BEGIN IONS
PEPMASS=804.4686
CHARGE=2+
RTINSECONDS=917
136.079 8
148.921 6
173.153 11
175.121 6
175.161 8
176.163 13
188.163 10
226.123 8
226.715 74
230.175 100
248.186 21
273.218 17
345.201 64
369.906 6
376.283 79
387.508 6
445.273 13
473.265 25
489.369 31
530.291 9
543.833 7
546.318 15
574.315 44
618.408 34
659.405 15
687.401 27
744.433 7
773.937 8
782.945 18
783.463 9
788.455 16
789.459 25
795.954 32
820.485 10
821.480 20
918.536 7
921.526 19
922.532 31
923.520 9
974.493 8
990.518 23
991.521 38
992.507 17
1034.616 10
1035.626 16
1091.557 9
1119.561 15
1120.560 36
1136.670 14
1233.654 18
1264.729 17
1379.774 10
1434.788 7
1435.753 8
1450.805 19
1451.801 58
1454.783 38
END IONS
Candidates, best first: {"(+229.16)-DQTITSDEIK(+229.16)": "99%"}
PTMs: a TMT 6/10/11-plex tag on the N-terminus and a TMT 6/10/11-plex tag on K10; Theoretical neutral mass: 1606.8820 Da; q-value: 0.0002; Neutral mass: 1606.923 Da
Annotated peaks: tag ion at 230.18 | y1 at 376.28 | b1 at 345.20 | b3 at 574.32 | y3 at 618.41 | prec-NH3++ at 795.95 | y2 at 489.37 | b4 at 687.40 | b2 at 473.27 | b7 at 990.52 | y6 at 921.53 | b5 at 788.46 | a3 at 546.32 | b8 at 1119.56 | a4 at 659.41 | a2 at 445.27 | y7 at 1034.62 | y5 at 820.49 | a8 at 1091.56

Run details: The biological material was derived from Arabidopsis thaliana. Sample conditions: material: whole seedlings. Digestion enzyme: trypsin. The fragmentation method was HCD, and the measurements were made on Q Exactive.